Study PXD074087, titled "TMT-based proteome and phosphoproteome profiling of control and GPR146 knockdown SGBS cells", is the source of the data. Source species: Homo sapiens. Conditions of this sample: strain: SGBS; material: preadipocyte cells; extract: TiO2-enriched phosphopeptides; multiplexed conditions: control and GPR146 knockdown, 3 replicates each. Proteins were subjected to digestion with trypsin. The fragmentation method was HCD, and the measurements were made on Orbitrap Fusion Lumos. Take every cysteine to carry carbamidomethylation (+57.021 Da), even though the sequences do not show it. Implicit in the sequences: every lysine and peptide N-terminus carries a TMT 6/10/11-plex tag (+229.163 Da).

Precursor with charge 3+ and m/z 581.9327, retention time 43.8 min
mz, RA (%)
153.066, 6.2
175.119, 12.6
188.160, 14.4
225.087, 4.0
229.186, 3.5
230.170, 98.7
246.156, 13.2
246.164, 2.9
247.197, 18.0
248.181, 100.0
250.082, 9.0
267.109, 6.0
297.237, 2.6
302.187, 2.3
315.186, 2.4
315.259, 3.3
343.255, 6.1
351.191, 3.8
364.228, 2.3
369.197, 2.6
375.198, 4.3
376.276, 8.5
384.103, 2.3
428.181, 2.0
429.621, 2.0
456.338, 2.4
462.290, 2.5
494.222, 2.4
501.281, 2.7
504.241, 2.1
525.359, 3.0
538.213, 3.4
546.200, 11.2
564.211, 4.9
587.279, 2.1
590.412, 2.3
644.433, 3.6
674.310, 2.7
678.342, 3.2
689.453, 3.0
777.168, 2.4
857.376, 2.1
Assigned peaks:
  175.119 y1 +R
  246.156 y2 +A
  375.198 y3 +E
  504.241 y4 +E
  343.255 b1 +L
  456.338 b2 +L
  587.279 y5-CH4SO
  525.359 b3-H3PO4
  315.259 a1
  230.170 intact tag
Candidates:
1) LLS[+79.9663]FRS[+79.9663]M[+15.9949]EEAR, very likely, 90%
Modified residues: phosphorylation on S3, phosphorylation on S6 and oxidation on M7; Elemental formula: C65[13C]4H117N18[15N]O27P2S; Theoretical neutral mass: 1742.7667 Da; Precursor mass error: +5.5 ppm; Bond coverage: 6 of 10; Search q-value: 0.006; Protein: Zinc finger ZZ-type and EF-hand domain-containing protein 1 (ZZEF1, O43149); Position in protein: 1535-1545; Precursor neutral mass: 1742.776 Da; Order taken from the database: S3-M7